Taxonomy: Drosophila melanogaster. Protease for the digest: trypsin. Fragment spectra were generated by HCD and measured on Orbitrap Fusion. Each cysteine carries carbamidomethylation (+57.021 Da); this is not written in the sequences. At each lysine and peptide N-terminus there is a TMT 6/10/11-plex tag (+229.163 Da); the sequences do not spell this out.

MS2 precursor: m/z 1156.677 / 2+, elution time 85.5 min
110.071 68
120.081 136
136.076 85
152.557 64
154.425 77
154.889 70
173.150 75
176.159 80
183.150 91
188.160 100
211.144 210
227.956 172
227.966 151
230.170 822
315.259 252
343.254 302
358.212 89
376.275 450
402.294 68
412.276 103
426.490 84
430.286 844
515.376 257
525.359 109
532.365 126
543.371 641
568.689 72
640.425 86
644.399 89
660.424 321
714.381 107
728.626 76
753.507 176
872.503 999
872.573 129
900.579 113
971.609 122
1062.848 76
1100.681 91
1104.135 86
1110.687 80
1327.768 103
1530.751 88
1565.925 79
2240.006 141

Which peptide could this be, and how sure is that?
ISLPIFAQGNGIPDQGVK
Confidence: secure, 99%

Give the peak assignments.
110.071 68 none
120.081 136 immonium F
136.076 85 none
152.557 64 none
154.425 77 none
154.889 70 none
173.150 75 none
176.159 80 none
183.150 91 int(LP-CO)
188.160 100 none
211.144 210 int(LP)
227.956 172 none
227.966 151 none
230.170 822 cleaved tag
315.259 252 a1
343.254 302 b1
358.212 89 int(PIF)
376.275 450 y1
402.294 68 a2
412.276 103 b2-H2O
426.490 84 none
430.286 844 b2
515.376 257 a3
525.359 109 b3-H2O
532.365 126 y3
543.371 641 b3
568.689 72 none
640.425 86 b4
644.399 89 none
660.424 321 y4
714.381 107 none
728.626 76 none
753.507 176 b5
872.503 999 y6
872.573 129 none
900.579 113 b6
971.609 122 b7
1062.848 76 none
1100.681 91 none
1104.135 86 none
1110.687 80 none
1327.768 103 b11
1530.751 88 none
1565.925 79 none
2240.006 141 none

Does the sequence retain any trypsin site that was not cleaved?
Zero missed sites.

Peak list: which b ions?
b1, b2, b3, b4, b5, b6, b7 and b11.

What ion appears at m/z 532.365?
At m/z 532.365 the ion is y3, which denotes the last 3 residues (GVK), charge 1+.

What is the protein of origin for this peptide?
Laminin subunit gamma-1 (LanB2, P15215), residues 623 to 640.